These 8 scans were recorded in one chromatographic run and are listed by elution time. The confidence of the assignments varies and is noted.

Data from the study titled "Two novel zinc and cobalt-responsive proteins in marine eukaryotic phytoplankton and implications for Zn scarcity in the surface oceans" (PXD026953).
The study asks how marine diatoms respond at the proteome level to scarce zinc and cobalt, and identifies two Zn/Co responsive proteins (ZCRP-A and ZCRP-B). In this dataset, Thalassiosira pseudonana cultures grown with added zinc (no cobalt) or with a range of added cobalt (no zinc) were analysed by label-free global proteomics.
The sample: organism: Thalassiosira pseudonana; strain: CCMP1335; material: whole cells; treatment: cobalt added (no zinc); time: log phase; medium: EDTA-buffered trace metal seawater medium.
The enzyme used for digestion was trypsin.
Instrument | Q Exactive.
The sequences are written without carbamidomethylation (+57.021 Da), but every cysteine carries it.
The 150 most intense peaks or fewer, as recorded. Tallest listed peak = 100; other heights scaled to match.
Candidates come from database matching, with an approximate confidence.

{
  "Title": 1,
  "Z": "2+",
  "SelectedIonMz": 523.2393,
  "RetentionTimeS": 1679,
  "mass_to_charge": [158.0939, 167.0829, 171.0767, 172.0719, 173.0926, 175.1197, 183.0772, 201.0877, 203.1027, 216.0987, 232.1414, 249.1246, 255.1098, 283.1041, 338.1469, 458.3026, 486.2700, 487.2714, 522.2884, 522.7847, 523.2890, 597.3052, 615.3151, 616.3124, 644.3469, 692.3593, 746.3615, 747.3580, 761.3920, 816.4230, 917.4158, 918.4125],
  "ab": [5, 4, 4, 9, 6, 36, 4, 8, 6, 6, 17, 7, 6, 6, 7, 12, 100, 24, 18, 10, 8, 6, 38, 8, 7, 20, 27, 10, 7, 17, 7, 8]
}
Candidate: GAGNMEPVDR
Confidence: 0.99
Other contenders: none in contention
Formula: C41H68N14O16S
Intensity explained: 60%
Measured neutral mass: 1044.464 Da
Termini: one end was not made by the enzyme
Fragment assignments:
m/z 158.0939: a3
m/z 172.0719: int GN
m/z 175.1197: y1
m/z 283.1041: b4-17
m/z 486.2700: y4
m/z 487.2714: y4 13C
m/z 597.3052: y5-18
m/z 615.3151: y5
m/z 746.3615: y6
m/z 747.3580: y6 13C
m/z 917.4158: y8
m/z 918.4125: y8 13C

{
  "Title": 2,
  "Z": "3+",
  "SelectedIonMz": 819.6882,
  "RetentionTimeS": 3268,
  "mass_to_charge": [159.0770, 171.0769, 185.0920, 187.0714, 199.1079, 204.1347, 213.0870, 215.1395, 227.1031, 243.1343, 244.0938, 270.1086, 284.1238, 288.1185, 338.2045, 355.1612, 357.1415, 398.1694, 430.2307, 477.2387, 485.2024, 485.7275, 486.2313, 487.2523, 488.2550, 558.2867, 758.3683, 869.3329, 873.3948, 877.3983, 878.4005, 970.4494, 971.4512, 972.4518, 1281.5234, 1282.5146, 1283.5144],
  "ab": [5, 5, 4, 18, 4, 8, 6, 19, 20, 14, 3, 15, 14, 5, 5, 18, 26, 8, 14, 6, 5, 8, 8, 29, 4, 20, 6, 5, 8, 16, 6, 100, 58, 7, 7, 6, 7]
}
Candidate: DATSPEQCSPEGNLPDAEAGPEGK at M+1
Confidence: 0.80
Other contenders: DATSPEQCSPEGN[Deamidated]LPDAEAGPEGK 0.05
The 1 Da shift has two readings: isotope or deamidation.
Measured neutral mass: 2456.043 Da (M+1 peak)
Fragment assignments under the best match:
m/z 159.0770: a2
m/z 185.0920: int SP
m/z 187.0714: b2
m/z 199.1079: int PE-28
m/z 204.1347: y2
m/z 213.0870: int PD
m/z 227.1031: int PE
m/z 270.1086: b3-18
m/z 284.1238: int PEG
m/z 288.1185: b3
m/z 355.1612: int PEQ
m/z 357.1415: b4-18
m/z 398.1694: int PEGN
m/z 430.2307: y4
m/z 485.7275: y10^2
m/z 486.2313: y10^2 13C
m/z 487.2523: y5
m/z 488.2550: y5 13C
m/z 558.2867: y6
m/z 758.3683: y8
m/z 873.3948: y9
m/z 970.4494: y10
m/z 971.4512: y10 13C
m/z 972.4518: y10 13C2

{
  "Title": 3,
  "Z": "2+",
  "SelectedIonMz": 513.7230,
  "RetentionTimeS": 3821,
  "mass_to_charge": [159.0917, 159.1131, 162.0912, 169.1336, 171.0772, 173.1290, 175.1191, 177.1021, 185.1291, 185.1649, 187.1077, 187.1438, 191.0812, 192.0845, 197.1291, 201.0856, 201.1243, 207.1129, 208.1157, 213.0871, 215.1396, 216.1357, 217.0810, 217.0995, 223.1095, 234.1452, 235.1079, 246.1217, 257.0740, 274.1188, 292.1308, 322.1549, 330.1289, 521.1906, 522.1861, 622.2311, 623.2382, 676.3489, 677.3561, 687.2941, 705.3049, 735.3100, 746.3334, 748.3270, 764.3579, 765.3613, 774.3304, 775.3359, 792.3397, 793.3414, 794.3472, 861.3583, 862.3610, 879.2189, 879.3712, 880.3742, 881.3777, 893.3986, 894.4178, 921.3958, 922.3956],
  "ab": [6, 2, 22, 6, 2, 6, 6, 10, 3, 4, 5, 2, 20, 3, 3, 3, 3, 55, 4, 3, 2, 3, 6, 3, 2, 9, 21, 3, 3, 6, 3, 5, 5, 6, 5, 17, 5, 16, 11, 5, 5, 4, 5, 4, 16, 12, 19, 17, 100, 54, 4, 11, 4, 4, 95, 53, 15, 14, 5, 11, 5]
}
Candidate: FSGITTYES, carrying a sodium ion in place of a proton (+21.982 Da) at an undetermined site
Confidence: 0.90
Other contenders: none in contention
Measured neutral mass: 1025.431 Da
Fragment assignments:
m/z 187.1438: int IT-28
m/z 197.1291: int IT-18
m/z 207.1129: a2
m/z 208.1157: a2 13C
m/z 215.1396: int IT
m/z 217.0995: b2-18
m/z 235.1079: b2
m/z 257.0740: y2
m/z 274.1188: b3-18
m/z 292.1308: b3
m/z 521.1906: y4
m/z 622.2311: y5
m/z 623.2382: y5 13C
m/z 735.3100: y6
m/z 774.3304: y7-18
m/z 775.3359: y7-18 13C
m/z 792.3397: y7
m/z 793.3414: y7 13C
m/z 794.3472: y7 13C2
m/z 861.3583: y8-18
m/z 862.3610: y8-18 13C
m/z 879.3712: y8
m/z 880.3742: y8 13C
m/z 881.3777: y8 13C2
m/z 893.3986: a8
m/z 921.3958: b8
m/z 922.3956: b8 13C

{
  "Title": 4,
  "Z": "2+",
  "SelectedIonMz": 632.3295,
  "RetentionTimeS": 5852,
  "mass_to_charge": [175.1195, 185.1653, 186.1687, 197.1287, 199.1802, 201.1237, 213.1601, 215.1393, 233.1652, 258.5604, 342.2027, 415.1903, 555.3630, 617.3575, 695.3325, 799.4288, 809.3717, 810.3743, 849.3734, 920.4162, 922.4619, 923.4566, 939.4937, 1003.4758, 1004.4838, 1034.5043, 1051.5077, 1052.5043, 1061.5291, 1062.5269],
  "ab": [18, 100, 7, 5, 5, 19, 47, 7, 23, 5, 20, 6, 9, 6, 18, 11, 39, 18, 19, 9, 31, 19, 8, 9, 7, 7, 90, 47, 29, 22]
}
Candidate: LVELNGLNADAI with a sodium ion in place of a proton (+21.982 Da) (unlocalised)
Confidence: 0.40
Other contenders: none in contention
Measured neutral mass: 1262.644 Da
Fragment assignments:
m/z 185.1653: a2
m/z 186.1687: a2 13C
m/z 213.1601: b2
m/z 342.2027: b3
m/z 695.3325: y7
m/z 809.3717: y8
m/z 810.3743: y8 13C
m/z 922.4619: y9
m/z 1051.5077: y10
m/z 1052.5043: y10 13C
m/z 1061.5291: b10
m/z 1062.5269: b10 13C

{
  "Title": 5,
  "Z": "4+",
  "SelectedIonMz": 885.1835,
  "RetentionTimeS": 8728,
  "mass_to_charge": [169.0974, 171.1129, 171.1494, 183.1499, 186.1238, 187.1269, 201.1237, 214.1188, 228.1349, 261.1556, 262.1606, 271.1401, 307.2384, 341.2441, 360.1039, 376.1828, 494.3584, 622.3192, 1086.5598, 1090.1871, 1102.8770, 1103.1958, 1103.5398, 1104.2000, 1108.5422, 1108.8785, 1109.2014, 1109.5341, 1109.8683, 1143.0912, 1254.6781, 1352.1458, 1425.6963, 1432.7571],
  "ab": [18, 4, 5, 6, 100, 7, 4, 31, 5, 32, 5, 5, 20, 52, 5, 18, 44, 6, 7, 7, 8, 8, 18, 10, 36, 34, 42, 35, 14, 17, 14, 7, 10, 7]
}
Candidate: NVGCEDNQLSHLYTLVLRPDNTFEVFVDNK at M+1
Confidence: 0.50
Other contenders: NVGCEDNQLSHLYTLVLRPDN[Deamidated]TFEVFVDNK 0.05
The 1 Da shift has two readings: isotope or deamidation.
Measured neutral mass: 3536.705 Da (M+1 peak)
Fragment assignments under the best match:
m/z 186.1238: a2
m/z 187.1269: a2 13C
m/z 201.1237: int LS
m/z 214.1188: b2
m/z 261.1556: y2
m/z 262.1606: y2 13C
m/z 271.1401: b3
m/z 376.1828: y3
m/z 622.3192: y5
m/z 1108.5422: y28^3
m/z 1108.8785: y28^3 13C

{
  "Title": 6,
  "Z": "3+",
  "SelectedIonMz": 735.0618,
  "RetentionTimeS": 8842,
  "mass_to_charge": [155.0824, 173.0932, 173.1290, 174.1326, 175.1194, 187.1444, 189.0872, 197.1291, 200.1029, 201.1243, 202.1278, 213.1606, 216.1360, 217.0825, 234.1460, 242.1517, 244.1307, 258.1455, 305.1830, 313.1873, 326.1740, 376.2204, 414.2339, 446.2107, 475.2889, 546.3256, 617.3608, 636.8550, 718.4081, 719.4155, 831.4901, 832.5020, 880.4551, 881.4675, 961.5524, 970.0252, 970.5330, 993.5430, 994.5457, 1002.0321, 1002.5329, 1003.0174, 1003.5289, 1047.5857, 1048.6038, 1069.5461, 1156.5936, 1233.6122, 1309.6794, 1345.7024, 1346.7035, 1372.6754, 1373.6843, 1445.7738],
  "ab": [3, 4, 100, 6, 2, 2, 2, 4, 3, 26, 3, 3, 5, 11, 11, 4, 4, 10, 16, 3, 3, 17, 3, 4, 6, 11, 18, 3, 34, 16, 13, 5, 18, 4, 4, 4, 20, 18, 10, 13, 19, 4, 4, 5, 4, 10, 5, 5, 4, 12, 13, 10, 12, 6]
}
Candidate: unassigned
Measured neutral mass: 2202.164 Da

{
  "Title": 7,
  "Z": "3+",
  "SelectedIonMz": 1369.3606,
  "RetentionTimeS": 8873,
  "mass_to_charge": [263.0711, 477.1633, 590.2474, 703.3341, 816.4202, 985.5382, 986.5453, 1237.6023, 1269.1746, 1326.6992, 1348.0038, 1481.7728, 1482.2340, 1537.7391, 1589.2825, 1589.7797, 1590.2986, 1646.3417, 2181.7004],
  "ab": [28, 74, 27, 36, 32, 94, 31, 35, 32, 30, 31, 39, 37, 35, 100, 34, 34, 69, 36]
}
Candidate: DVM[Oxidation]DILLLSQYFDTLSTVGAN[Deamidated]SLILEHDPSTVANLQR
Confidence: 0.65
Other contenders: none in contention
Measured neutral mass: 4105.060 Da
Fragment assignments:
m/z 263.0711: int M[Oxidation]D
m/z 477.1633: b4
m/z 590.2474: b5
m/z 703.3341: b6
m/z 816.4202: b7
m/z 985.5382: y9
m/z 986.5453: y9 13C
m/z 1269.1746: y24^2
m/z 1326.6992: y25^2
m/z 1481.7728: y27^2
m/z 1589.2825: y29^2
m/z 1589.7797: y29^2 13C

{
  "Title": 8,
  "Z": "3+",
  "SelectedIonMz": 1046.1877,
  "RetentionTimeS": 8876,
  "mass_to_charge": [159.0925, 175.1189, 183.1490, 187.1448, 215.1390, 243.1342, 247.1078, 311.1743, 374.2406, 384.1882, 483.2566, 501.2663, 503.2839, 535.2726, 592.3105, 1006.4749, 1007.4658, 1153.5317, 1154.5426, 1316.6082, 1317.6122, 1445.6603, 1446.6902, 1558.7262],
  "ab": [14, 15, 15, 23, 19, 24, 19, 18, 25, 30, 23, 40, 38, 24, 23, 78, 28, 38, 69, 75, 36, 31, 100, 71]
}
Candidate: VSASGVGGSAVQSLYTILEYFDSSDVENIK at M+1
Confidence: 0.90
Other contenders: none in contention
Formula: C138H215N33O50
Intensity explained: 71%
Measured neutral mass: 3135.541 Da (M+1 peak)
Fragment assignments:
m/z 187.1448: int TI-28
m/z 215.1390: int TI
m/z 243.1342: int LE
m/z 374.2406: y3
m/z 384.1882: b5-18
m/z 483.2566: b6-18
m/z 501.2663: b6
m/z 503.2839: y4
m/z 1006.4749: y9
m/z 1153.5317: y10
m/z 1154.5426: y10 13C
m/z 1316.6082: y11
m/z 1317.6122: y11 13C
m/z 1445.6603: y12
m/z 1558.7262: y13